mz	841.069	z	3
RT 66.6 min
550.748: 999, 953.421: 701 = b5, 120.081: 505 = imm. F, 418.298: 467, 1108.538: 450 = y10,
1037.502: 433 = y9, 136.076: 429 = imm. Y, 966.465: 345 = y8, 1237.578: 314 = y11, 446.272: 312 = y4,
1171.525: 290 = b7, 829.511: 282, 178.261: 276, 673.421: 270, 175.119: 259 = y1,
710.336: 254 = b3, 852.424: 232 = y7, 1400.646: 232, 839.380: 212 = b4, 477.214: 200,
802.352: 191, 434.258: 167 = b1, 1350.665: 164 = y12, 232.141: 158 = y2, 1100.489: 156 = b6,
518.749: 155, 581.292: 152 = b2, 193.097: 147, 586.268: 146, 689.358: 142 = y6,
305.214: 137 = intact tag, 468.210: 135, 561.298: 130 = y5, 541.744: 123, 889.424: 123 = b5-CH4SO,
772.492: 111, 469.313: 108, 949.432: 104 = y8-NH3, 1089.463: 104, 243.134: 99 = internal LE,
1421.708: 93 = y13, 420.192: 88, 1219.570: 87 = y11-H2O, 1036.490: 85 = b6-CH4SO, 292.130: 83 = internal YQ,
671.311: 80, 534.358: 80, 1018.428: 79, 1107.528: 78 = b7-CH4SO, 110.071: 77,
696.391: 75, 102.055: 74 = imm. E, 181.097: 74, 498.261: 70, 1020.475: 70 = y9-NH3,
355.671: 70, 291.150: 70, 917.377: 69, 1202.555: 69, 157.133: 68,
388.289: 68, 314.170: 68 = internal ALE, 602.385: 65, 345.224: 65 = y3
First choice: [+304.2071]-EM[+15.9949]EENFALEAANYQDTIGR (prob. 0.99)
Mods: a TMTpro tag on the N-terminus and oxidation on M2
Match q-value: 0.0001
Protein match: Vimentin (Vim, P20152)
Residues: 346-364
Residues whose order the peaks leave open: none

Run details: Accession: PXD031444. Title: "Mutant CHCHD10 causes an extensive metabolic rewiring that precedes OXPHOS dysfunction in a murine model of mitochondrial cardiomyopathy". organism=Mus musculus. Proteins were proteolysed with trypsin. Acquisition details: instrument Orbitrap Fusion Lumos, fragmentation HCD.